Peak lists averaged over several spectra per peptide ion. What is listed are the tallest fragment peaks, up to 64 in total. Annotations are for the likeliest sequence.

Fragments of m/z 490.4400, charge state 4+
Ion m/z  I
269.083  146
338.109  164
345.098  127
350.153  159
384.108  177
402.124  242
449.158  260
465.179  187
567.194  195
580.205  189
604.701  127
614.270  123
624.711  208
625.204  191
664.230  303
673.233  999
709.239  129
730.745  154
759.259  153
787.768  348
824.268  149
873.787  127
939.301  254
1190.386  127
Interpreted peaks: [(345.098, "int(DGGD)"), (350.153, "y3"), (449.158, "y12³⁺"), (465.179, "y4"), (567.194, "y10²⁺"), (580.205, "y5"), (614.270, "b7"), (624.711, "y11²⁺"), (625.204, "y11²⁺+i"), (664.230, "y12-H2O²⁺"), (673.233, "y12²⁺"), (709.239, "y6"), (730.745, "y13²⁺"), (759.259, "y14²⁺"), (787.768, "y15²⁺"), (824.268, "y7"), (873.787, "y17²⁺"), (939.301, "y8")]
Plausible peptides: {"VIGDGGDPDGHDDEDDGHH": "high, 99%"}
Modified residues: none
Theoretical neutral mass: 1957.7311 Da
Bonds covered: 13 of 18
Order not shown by the fragments: V1-I2, G3-D4, G10-H11, G17-H19

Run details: Sample organism: Zea mays. Method used for fragmentation: CID.